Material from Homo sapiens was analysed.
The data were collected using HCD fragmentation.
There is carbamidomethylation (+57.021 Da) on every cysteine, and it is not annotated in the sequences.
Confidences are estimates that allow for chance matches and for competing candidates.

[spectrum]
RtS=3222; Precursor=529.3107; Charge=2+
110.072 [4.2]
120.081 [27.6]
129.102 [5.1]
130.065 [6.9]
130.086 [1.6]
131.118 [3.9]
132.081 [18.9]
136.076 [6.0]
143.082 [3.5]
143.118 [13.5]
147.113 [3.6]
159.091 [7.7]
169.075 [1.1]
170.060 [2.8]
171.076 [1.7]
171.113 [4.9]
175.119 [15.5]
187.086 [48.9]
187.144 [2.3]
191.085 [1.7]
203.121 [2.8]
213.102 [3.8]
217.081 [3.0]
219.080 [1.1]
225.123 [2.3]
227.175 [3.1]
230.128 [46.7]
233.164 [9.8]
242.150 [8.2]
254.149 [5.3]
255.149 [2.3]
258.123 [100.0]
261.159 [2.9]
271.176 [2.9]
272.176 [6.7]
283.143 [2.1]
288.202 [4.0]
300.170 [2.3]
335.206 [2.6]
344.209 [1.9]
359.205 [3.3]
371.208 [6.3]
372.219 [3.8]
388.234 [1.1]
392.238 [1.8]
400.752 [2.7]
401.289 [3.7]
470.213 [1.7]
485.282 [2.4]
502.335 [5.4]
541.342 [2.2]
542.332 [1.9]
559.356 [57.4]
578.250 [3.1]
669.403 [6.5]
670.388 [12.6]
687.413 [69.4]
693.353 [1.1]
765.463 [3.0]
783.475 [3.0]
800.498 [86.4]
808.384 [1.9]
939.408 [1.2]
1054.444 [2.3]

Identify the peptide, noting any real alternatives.
AWLQGTLLR
Certainty: very high, 99%
Alternative assignments: none close

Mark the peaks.
159.09 imm W; 175.12 y1; 227.18 internal LL; 230.13 a2; 242.15 internal LQ; 258.12 b2; 271.18 y2-NH3; 272.18 internal WL-CO; 288.20 y2; 300.17 internal WL; 335.21 y6-H2O(2+); 344.21 y6(2+); 371.21 b3; 392.24 y7-NH3(2+); 400.75 y7(2+); 401.29 y3; 485.28 y8-NH3(2+); 502.34 y4; 541.34 y5-H2O; 542.33 y5-NH3; 559.36 y5; 669.40 y6-H2O; 670.39 y6-NH3; 687.41 y6; 783.48 y7-NH3; 800.50 y7

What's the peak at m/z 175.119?
m/z 175.119 represents y1, namely the last residue (R), charge 1+.

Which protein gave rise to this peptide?
Beta,beta-carotene 15,15'-dioxygenase (BCO1, Q9HAY6), residues 26 to 34.